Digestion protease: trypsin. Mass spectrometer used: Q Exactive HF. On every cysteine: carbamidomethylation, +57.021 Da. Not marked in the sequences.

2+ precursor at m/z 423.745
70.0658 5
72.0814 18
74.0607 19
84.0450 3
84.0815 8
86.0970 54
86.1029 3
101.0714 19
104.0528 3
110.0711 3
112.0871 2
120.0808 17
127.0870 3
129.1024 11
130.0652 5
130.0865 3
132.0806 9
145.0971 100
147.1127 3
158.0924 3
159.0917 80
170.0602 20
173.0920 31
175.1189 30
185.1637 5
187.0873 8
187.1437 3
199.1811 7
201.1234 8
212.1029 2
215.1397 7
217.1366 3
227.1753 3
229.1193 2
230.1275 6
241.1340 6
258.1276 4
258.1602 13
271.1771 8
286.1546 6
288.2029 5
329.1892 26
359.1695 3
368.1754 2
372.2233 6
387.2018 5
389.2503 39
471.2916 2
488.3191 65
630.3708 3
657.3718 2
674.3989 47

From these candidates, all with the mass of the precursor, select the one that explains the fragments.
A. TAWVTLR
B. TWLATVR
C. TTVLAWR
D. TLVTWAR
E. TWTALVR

TAWVTLR, labeled A.

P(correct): 95%
Annotation: y1 (175.1189); y2 (288.2029); y3 (389.2503); y4 (488.3191); y5 (674.3989); b2 (173.0920); b3 (359.1695); y1-NH3 (158.0924); y2-NH3 (271.1771); y3-NH3 (372.2233); y4-NH3 (471.2916); y5-NH3 (657.3718); y5-NH3^2+ (329.1892); a1 (74.0607); a2 (145.0971); int(TL-CO) (187.1437); int(VT) (201.1234); int(TL) (215.1397); int(WV-CO) (258.1602); int(WV) (286.1546); int(WVT) (387.2018); immonium V (72.0814); immonium L/I (86.0970); immonium R-NH3 (112.0871); immonium W (159.0917)